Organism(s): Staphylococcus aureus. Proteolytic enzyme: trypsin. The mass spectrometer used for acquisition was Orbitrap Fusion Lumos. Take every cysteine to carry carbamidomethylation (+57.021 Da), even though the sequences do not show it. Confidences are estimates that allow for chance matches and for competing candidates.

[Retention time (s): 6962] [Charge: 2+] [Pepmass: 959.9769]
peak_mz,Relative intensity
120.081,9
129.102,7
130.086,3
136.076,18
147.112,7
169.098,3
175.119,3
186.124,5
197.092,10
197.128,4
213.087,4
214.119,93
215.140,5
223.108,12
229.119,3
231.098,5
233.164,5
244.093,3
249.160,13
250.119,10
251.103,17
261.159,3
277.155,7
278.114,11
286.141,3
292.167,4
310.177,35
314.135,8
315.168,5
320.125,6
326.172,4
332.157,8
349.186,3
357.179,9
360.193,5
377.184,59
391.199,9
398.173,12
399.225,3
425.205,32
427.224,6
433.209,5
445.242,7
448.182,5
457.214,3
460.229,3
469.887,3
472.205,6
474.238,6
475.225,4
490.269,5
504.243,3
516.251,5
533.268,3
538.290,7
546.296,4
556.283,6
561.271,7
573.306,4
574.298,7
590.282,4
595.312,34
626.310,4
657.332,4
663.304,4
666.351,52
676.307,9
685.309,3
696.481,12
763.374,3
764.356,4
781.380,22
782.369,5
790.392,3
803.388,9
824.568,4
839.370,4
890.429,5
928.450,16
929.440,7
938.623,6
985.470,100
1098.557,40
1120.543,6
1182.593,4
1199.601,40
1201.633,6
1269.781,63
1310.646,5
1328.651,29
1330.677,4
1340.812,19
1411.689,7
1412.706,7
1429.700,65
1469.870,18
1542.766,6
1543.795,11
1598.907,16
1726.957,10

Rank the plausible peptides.
VNYLTETLGFDAGIDYK
Confidence: near certain

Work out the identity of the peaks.
y9+ (985.470), b2+ (214.119), y13+ (1429.700), b3+ (377.184), y6+ (666.351), y10+ (1098.557), y11+ (1199.601), y2+ (310.177), y5+ (595.312), y3+ (425.205), y12+ (1328.651), y7+ (781.380), Y immonium (136.076), y8+ (928.450), YL-CO internal (249.160), NY internal (278.114), NY-CO internal (250.119), b2-NH3+ (197.092), NYL internal (391.199), DAGI internal (357.179), F immonium (120.081), b7-H2O+ (803.388), y1-H2O+ (129.102), y1+ (147.112), YL internal (277.155), y4+ (538.290), y13-H2O+ (1411.689), b5-NH3+ (574.298), y14+ (1542.766), GFD internal (320.125), y12-H2O+ (1310.646), LT internal (215.140), b4+ (490.269), a2+ (186.124), TE internal (231.098), LGFD internal (433.209), TE-H2O internal (213.087), b5-H2O+ (573.306), y2-H2O+ (292.167), y7-NH3+ (764.356), y11-NH3+ (1182.593), LT-H2O internal (197.128), y1-NH3+ (130.086), y7-H2O+ (763.374), GID internal (286.141), a3+ (349.186), DAG internal (244.093), ID internal (229.119)
Looks chimeric with: SYFILTDSGGIQEEAPSFNKPVLVLR/3 at m/z 960.84, with y1+ (175.119), b2+ (251.103), b3+ (398.173), y6+ (696.481), y8+ (938.623), y11+ (1269.781), y12+ (1340.812), y14+ (1598.907), y15+ (1726.957)